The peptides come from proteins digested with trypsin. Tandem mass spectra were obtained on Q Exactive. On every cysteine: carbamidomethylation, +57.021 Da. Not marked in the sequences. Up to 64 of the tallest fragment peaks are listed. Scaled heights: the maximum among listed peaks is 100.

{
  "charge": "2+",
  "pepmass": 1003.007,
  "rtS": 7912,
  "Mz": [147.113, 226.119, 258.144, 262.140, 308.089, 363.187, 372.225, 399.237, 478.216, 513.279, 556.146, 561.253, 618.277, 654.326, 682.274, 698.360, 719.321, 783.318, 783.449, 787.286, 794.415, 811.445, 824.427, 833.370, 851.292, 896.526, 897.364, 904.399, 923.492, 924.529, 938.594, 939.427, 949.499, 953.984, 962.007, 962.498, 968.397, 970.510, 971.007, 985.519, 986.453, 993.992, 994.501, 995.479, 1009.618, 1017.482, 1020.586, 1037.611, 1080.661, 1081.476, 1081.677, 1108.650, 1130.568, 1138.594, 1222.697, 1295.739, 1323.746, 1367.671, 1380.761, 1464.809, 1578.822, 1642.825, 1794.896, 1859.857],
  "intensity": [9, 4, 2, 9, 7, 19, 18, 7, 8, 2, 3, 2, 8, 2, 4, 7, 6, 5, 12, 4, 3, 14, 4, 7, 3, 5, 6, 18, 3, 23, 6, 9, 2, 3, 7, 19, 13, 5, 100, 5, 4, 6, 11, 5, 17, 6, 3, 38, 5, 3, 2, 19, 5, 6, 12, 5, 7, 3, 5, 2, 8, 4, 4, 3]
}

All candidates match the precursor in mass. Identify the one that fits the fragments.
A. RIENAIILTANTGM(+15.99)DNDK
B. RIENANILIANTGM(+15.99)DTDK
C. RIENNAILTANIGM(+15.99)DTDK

RIENANILIANTGM(+15.99)DTDK, choice B. b and y ions matched to peaks: 4 for A, 21 for B and 15 for C.

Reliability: 99%
Annotation:
147.113 → y(1)
262.140 → y(2)
363.187 → y(3)
399.237 → b(3)
478.216 → y(4)
513.279 → b(4)
561.253 → y(5)-CH4SO
618.277 → y(6)-CH4SO
654.326 → y(12)++
682.274 → y(6)
698.360 → b(6)
719.321 → y(7)-CH4SO
783.318 → y(7)
783.449 → a(7)
794.415 → b(7)-NH3
811.445 → b(7)
833.370 → y(8)-CH4SO
897.364 → y(8)
904.399 → y(9)-CH4SO
924.529 → b(8)
968.397 → y(9)
971.007 → prec-CH4SO++
993.992 → prec-H2O++
994.501 → prec-NH3++
1009.618 → a(9)
1017.482 → y(10)-CH4SO
1020.586 → b(9)-NH3
1037.611 → b(9)
1080.661 → a(10)
1081.476 → y(10)
1108.650 → b(10)
1130.568 → y(11)-CH4SO
1222.697 → b(11)
1295.739 → a(12)
1323.746 → b(12)
1380.761 → b(13)
1578.822 → b(15)-CH4SO
1642.825 → b(15)
1794.896 → b(17)-CH4SO